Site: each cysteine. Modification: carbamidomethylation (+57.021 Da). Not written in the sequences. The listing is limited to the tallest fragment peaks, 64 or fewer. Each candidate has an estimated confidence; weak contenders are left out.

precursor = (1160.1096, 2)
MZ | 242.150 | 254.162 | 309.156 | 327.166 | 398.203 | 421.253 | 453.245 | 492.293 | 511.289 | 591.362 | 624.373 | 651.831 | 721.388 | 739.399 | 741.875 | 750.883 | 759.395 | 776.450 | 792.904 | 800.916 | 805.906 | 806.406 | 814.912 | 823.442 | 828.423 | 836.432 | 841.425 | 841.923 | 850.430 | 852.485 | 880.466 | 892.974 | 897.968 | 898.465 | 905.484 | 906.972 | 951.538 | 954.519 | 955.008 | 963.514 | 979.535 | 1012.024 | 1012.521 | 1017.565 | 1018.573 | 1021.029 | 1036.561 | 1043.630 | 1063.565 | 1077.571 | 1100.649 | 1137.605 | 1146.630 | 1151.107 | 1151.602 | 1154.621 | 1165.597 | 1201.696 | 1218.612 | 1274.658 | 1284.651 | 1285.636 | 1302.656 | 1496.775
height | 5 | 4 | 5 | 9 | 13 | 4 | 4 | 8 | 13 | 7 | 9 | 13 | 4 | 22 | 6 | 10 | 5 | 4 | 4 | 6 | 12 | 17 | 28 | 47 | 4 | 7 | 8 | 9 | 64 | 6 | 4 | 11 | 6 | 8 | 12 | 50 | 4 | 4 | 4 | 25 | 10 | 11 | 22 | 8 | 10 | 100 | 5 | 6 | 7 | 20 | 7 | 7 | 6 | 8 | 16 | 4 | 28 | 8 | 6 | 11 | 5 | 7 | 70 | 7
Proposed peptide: RPVINAGDGVGEHPTQALLDIF [0.99]
Monoisotopic mass: 2318.2019 Da
Precursor error: +1.2 ppm
Share of listed intensity explained: 82%
Cleavages seen: 15 of 21
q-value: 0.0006
Taxon: Homo sapiens
Specificity: one end was not made by the enzyme
Residues the ladder does not order: R1-P2, V3-G7, P14-T15
Interpreted peaks: 1021.029 -> b20^2 | 1302.656 -> b13 | 850.430 -> b17^2 | 906.972 -> b18^2 | 823.442 -> b8 | 1165.597 -> b12 | 814.912 -> b16^2 | 963.514 -> b19^2 | 1012.521 -> b20-NH3^2 | 1077.571 -> b21^2 | 806.406 -> y15^2 | 1151.602 -> prec-NH3^2 | 398.203 -> int. PTQA | 651.831 -> b13^2 | 511.289 -> int. PTQAL | 805.906 -> b16-H2O^2 | 1012.024 -> b20-H2O^2 | 1274.658 -> a13 | 979.535 -> b10 | 750.883 -> b15^2 | 1018.573 -> y9 iso1 | 841.923 -> b17-NH3^2 | 327.166 -> int. PTQ | 624.373 -> int. PTQALL | 841.425 -> b17-H2O^2 | 1151.107 -> prec-H2O^2 | 898.465 -> b18-NH3^2 | 1017.565 -> y9 | 1496.775 -> y14 | 1285.636 -> b13-NH3 | 1137.605 -> y10-NH3 | 741.875 -> b15-H2O^2 | 897.968 -> b18-H2O^2 | 1284.651 -> b13-H2O | 1036.561 -> b11 | 309.156 -> int. PTQ-H2O | 951.538 -> a10 | 254.162 -> b2 | 955.008 -> b19-NH3^2 | 880.466 -> b9 | 1154.621 -> y10

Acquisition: Sample source (organism): Homo sapiens. Anti-Flag or IgG agarose pull-down from HSV-1-infected HEK293T expressing Flag-CAD; on-bead DTT/IAA reduction-alkylation, trypsin digestion, C18 desalting; C18 PepMap nanoLC, Q Exactive positive mode, top-14 DDA; Proteome Discoverer SEQUEST with Minora label-free quantification. Sample details: strain: HEK293T; material: cell lysate; genotype: overexpression of Flag-tagged CAD; treatment: HSV-1 infection. The protease used was trypsin. The fragmentation method was HCD, and the measurements were made on Q Exactive.